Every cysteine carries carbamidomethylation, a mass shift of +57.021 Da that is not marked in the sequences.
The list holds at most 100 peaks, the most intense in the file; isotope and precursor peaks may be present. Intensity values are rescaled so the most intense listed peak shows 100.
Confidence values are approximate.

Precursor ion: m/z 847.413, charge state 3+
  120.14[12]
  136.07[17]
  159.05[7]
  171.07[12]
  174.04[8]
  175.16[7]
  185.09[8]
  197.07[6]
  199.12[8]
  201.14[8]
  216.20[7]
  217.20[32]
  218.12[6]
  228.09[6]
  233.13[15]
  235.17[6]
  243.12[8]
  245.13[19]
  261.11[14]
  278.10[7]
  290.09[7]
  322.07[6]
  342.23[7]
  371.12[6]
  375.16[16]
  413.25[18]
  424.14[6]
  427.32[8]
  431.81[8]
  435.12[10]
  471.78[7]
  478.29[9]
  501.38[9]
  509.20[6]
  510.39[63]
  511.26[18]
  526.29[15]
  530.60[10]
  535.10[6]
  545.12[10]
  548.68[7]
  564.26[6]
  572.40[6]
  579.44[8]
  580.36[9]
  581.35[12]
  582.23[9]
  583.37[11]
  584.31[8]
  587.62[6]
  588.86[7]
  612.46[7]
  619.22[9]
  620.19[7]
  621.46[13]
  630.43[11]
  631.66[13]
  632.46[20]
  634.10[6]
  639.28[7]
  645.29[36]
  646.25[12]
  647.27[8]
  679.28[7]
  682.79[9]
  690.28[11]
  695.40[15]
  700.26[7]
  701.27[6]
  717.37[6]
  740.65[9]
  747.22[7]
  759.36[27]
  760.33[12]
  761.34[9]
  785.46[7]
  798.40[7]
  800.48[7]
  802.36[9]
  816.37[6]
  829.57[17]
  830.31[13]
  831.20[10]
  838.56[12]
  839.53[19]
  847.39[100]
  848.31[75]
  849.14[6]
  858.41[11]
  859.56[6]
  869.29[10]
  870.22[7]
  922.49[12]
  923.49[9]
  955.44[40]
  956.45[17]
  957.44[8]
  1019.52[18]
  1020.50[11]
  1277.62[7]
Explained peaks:
  120.14 Imm-F
  136.07 Imm-Y
  290.09 b2
  322.07 y2
  435.12 y3
  510.39 y8 2+
  588.86 b11 2+
  632.46 y10 2+
  639.28 b12 2+
  645.29 y5
  646.25 y5 isotope
  682.79 y11 2+
  690.28 b5
  759.36 y6
  760.33 y6 isotope
  922.49 y7
  1019.52 y8
  1020.50 y8 isotope
  1277.62 b12
Peptide candidates: {"VW[Trp->Kynurenin]EDRPSSAGSTPFPYNPLIM[Oxidation]R": 0.85}
Mods: oxidation to kynurenine on W2 and oxidation on M21 | Chemical formula: C113H170N30O35S | Matched intensity: 24% | Backbone bonds with an ion: 10 of 21 | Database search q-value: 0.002 | Protein: Nuclear receptor corepressor 2 (Ncor2, Q9WU42) | Position in protein: 2404-2425 | Order taken from the database: V1-W2, E3-R5, P6-S11, P13-F14, P18-L19, M21-R22

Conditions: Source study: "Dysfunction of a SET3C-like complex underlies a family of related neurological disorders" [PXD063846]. This sample is of Mus musculus origin. The peptides come from proteins digested with trypsin. Fragmented using HCD. Fragment tolerance: 0.5 m/z.